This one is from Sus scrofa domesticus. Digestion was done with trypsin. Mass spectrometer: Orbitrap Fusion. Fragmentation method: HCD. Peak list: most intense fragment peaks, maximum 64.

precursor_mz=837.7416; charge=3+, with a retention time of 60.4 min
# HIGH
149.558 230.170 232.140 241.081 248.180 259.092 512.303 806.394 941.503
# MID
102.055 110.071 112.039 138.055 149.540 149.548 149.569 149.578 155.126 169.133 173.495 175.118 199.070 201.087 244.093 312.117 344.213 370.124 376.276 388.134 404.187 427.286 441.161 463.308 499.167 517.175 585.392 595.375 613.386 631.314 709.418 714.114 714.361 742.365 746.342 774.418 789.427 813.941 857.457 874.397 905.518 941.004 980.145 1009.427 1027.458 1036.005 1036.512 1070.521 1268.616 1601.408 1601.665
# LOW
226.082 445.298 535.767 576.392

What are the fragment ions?
m/z 175.118: y1
m/z 232.140: y2
m/z 404.187: y4
m/z 631.314: y6
m/z 746.342: y7
m/z 874.397: y8
m/z 1070.521: y10
m/z 535.767: y10++
m/z 1268.616: y12
m/z 941.004: y16++
m/z 259.092: b2
m/z 388.134: b3
m/z 517.175: b4
m/z 241.081: b2-H2O
m/z 370.124: b3-H2O
m/z 499.167: b4-H2O
m/z 102.055: a1
m/z 613.386: internal PASK(tmt)
m/z 230.170: cleaved tag
m/z 941.503: y16++ isotope

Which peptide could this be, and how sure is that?
(ac)-SEEENPASK(tmt)PTPVQDVQGDGR
Confidence in the match: 99%
Other possibilities: none found